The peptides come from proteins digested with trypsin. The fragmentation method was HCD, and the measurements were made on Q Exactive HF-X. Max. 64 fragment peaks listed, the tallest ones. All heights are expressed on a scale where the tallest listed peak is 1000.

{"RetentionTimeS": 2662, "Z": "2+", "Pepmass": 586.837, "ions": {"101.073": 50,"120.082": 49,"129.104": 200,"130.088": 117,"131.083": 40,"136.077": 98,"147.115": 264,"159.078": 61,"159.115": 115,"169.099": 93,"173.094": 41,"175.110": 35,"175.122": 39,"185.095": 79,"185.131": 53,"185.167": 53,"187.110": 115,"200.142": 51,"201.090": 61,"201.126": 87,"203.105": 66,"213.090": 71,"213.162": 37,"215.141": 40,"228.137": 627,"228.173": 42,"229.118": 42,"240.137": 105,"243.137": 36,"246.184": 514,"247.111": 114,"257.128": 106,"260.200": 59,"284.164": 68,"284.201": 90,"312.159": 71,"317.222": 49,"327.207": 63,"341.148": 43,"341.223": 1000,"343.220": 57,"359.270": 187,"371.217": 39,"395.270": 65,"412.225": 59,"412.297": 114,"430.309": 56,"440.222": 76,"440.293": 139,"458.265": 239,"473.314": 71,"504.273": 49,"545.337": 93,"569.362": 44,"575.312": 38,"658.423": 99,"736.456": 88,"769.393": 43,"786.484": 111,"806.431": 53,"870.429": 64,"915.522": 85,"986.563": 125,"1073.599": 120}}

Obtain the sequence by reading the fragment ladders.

A precursor at m/z 586.837 with charge 2+ means a neutral mass of 1171.659 Da.

y series, C-terminal end first, starting from the mass of water plus a proton (19.018):
y1 147.115: +128.097 = K
y2 246.184: +99.069 = V
y3 317.222: +71.038 = A
y4 430.309: +113.087 = L/I
y5 545.337: +115.028 = D
y6 658.423: +113.086 = L/I
y7 786.484: +128.061 = Q
y8 915.522: +129.038 = E
y9 986.563: +71.041 = A
y10 1073.599: +87.036 = S
Last y ion to MH+: 99.07 = V

Match: VSAEQIDLAVK, calculated mass 1171.645 Da. Caveat: nothing in these steps tells L from I.

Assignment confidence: 0.99
Interpreted peaks:
m/z 147.115: y1
m/z 246.184: y2
m/z 317.222: y3
m/z 430.309: y4
m/z 545.337: y5
m/z 658.423: y6
m/z 786.484: y7
m/z 915.522: y8
m/z 458.265: y8^2
m/z 986.563: y9
m/z 1073.599: y10
m/z 187.110: b2
m/z 129.104: y1-18
m/z 130.088: y1-17
m/z 228.173: y2-18
m/z 412.297: y4-18
m/z 169.099: b2-18
m/z 240.137: b3-18
m/z 159.115: a2
m/z 284.201: LAV internal
m/z 101.073: immonium Q